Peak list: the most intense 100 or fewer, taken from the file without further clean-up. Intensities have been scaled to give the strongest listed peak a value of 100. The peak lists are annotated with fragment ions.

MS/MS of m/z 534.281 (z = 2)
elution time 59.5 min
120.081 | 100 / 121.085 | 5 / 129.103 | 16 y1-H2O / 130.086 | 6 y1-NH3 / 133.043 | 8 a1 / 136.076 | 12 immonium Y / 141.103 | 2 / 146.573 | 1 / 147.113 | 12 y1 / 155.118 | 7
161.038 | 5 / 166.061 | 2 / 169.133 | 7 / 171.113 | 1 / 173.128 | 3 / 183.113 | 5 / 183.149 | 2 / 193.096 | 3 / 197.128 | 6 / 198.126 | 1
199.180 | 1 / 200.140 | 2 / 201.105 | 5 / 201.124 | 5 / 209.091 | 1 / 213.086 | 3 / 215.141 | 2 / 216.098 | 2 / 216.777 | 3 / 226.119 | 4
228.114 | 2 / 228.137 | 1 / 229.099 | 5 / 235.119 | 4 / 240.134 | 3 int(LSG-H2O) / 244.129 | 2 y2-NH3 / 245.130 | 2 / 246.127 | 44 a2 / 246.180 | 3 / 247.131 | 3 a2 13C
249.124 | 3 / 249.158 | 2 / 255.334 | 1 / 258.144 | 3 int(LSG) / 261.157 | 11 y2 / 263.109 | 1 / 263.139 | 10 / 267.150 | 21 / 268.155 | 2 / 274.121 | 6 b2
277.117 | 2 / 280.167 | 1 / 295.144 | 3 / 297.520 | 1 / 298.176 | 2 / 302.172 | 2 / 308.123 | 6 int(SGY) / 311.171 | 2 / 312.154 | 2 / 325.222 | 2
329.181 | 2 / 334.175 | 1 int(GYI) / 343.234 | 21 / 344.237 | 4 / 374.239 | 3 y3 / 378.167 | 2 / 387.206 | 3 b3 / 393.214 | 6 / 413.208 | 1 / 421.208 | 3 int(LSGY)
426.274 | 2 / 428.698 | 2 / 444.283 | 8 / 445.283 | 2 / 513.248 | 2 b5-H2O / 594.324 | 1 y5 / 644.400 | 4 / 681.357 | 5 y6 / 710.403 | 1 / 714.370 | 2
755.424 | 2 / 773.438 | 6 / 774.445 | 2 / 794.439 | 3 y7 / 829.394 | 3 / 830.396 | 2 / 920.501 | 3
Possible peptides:
1) C(cam)LLSGYINK (confidence 99%)
PTMs: carbamidomethylation on C1
Theoretical neutral mass: 1066.5481 Da
Bonds covered: 6 of 8
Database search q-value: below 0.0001
Protein match: Protease (PMI1590, B4EYA4)
Residues: 177-185
Taxon: Proteus mirabilis
Neutral mass: 1066.547 Da
Order not fixed by the main ion series: C1-L2, G5-Y6
Likely co-fragmented peptide: FFETVTPVK, 2+, precursor 534.29. Ions: 246.180 -> y2, 295.144 -> b2, 343.234 -> y3, 444.283 -> y4, 644.400 -> y6, 773.438 -> y7

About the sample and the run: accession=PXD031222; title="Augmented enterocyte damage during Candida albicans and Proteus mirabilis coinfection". The study's record names Candida albicans and Proteus mirabilis HI4320. Conditions of this sample: strain: HI4320; medium: KBM cell culture medium; treatment: none (unconditioned medium); time: 5 h. The sample was digested using trypsin. Data were collected on Q Exactive HF.